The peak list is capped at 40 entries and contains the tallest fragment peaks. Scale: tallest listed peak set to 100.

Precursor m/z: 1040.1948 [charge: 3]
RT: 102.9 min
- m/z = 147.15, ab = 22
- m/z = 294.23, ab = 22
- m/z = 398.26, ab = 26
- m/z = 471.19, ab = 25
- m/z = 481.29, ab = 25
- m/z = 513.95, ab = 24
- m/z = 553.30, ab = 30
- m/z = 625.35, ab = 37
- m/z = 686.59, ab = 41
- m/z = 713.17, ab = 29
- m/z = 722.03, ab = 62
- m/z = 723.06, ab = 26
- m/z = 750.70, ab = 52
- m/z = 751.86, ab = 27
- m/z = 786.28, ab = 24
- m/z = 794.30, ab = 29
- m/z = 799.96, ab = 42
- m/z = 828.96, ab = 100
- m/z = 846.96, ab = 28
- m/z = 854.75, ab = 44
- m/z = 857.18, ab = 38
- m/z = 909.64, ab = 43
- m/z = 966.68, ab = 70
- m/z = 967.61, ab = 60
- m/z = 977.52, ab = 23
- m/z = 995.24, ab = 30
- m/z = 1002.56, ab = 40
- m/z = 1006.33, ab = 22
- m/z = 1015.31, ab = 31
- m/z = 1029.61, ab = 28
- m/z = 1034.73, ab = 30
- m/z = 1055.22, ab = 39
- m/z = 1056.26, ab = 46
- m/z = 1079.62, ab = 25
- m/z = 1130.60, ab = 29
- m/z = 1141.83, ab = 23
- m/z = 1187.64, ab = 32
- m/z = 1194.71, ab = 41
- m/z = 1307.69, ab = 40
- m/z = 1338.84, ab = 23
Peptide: no reliable match

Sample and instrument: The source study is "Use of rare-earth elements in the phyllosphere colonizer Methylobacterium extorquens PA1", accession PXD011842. Sampled organism(s): Methylorubrum extorquens PA1. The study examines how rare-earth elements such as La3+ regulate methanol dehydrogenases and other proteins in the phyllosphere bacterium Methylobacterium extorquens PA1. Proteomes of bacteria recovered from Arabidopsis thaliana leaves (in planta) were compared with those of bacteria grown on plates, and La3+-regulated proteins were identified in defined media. The sample: strain: PA1; material: bacterial cells. The digestion used trypsin. Run on Orbitrap Fusion, fragmented with HCD. Expect fragment mass errors of up to 0.5 m/z.